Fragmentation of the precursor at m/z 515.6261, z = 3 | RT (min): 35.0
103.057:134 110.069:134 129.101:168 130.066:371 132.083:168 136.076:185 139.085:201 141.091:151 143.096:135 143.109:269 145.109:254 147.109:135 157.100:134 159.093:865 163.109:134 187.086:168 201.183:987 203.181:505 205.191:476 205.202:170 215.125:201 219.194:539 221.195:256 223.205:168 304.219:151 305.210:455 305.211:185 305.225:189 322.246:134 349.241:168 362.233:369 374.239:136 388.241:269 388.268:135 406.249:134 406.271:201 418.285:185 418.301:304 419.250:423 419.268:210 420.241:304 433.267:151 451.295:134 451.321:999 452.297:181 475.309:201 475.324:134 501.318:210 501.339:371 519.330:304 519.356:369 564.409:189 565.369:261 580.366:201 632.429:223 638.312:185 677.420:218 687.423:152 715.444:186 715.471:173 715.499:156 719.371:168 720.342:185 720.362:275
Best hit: [iTRAQ8plex]-NWDFNLK[iTRAQ8plex]
Probability correct: 90%
Mods: an iTRAQ 8-plex tag on the N-terminus and an iTRAQ 8-plex tag on K7
Chemical formula: C58[13C]14H109N17[15N]2O18
Error: -2.8 ppm
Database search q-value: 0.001
Species: Felis catus
Precursor neutral mass: 1543.856 Da
Order not shown by the fragments: W2-D3, F4-N5
Assignments:
103.057 134 n/a
110.069 134 n/a
129.101 168 n/a
130.066 371 n/a
132.083 168 n/a
136.076 185 n/a
139.085 201 n/a
141.091 151 n/a
143.096 135 n/a
143.109 269 n/a
145.109 254 n/a
147.109 135 n/a
157.100 134 n/a
159.093 865 W immonium
163.109 134 n/a
187.086 168 n/a
201.183 987 n/a
203.181 505 n/a
205.191 476 n/a
205.202 170 n/a
215.125 201 n/a
219.194 539 n/a
221.195 256 n/a
223.205 168 n/a
304.219 151 n/a
305.210 455 n/a
305.211 185 cleaved tag
305.225 189 n/a
322.246 134 n/a
349.241 168 n/a
362.233 369 n/a
374.239 136 n/a
388.241 269 n/a
388.268 135 n/a
406.249 134 n/a
406.271 201 n/a
418.285 185 n/a
418.301 304 n/a
419.250 423 b1
419.268 210 n/a
420.241 304 n/a
433.267 151 n/a
451.295 134 n/a
451.321 999 y1
452.297 181 n/a
475.309 201 n/a
475.324 134 n/a
501.318 210 n/a
501.339 371 n/a
519.330 304 n/a
519.356 369 n/a
564.409 189 y2
565.369 261 n/a
580.366 201 n/a
632.429 223 n/a
638.312 185 n/a
677.420 218 n/a
687.423 152 n/a
715.444 186 n/a
715.471 173 n/a
715.499 156 n/a
719.371 168 n/a
720.342 185 n/a
720.362 275 b3

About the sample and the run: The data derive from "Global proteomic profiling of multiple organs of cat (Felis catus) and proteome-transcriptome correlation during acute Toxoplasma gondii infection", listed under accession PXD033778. This sample is of Felis catus origin. Conditions of this sample: time: 7 days post-infection. The proteins underwent trypsin digestion. Note that the instrument was TripleTOF 5600.